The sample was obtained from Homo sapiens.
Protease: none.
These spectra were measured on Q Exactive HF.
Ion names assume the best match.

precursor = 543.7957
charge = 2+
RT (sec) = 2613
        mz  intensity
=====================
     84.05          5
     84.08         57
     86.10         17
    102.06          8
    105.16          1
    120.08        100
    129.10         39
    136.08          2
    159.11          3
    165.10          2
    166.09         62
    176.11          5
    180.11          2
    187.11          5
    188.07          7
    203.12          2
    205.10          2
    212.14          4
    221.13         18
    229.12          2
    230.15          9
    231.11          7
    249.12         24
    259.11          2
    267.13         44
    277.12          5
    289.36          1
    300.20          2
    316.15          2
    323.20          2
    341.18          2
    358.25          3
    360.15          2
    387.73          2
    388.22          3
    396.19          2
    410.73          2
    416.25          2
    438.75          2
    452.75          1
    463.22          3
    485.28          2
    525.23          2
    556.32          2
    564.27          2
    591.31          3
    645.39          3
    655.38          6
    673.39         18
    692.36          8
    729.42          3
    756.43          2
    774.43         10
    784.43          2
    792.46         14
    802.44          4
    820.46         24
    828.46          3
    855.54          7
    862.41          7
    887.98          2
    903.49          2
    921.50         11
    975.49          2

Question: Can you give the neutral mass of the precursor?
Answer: 1085.577 Da = 2 × (m/z − 1.00728).

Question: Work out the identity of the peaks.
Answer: 84.05 imm E-H2O; 84.08 imm K-NH3; 102.06 imm E; 120.08 imm F; 159.11 SV-CO internal; 166.09 y1; 187.11 SV internal; 212.14 b2-H2O; 229.12 VE internal; 230.15 b2; 249.12 y2-H2O; 259.11 EF-H2O internal; 267.13 y2; 277.12 EF internal; 316.15 SVE internal; 358.25 b3; 396.19 y3-H2O; 410.73 b7(2+); 416.25 TKSV internal; 463.22 SVEF internal; 525.23 y4-H2O; 645.39 a6; 655.38 b6-H2O; 673.39 b6; 792.46 a7; 802.44 b7-H2O; 820.46 b7; 903.49 b8-H2O; 921.50 b8

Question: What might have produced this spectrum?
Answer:
#1 KTKSVEFTF, 99%

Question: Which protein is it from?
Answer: Leukocyte surface antigen CD47 (CD47, Q08722), residues 24 to 32.

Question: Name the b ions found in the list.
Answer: b2, b3, b6, b7 and b8.